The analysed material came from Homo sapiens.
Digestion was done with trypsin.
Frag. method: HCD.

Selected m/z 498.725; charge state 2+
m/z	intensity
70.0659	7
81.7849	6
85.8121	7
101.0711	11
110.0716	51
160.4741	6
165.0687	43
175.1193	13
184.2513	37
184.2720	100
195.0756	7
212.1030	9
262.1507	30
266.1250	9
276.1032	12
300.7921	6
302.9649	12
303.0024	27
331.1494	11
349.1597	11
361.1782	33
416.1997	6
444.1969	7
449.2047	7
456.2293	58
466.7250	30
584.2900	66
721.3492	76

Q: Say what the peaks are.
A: y1 (175.1193), y2 (262.1507), y4 (456.2293), y5 (584.2900), y6 (721.3492), y6++ (361.1782), b2 (276.1032), y7-H2O++ (416.1997), b2-CH4SO (212.1030), b3-CH4SO (349.1597), prec-CH4SO++ (466.7250), int. QH (266.1250), Q immonium (101.0711), H immonium (110.0716)

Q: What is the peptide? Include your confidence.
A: M[Oxidation]QHQGHSR 0.99

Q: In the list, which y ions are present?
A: y1, y2, y4, y5 and y6.

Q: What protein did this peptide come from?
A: Vacuolar protein sorting-associated protein 35 (VPS35, Q96QK1), residues 197 to 204.

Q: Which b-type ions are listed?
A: b2.

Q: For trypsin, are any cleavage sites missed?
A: None.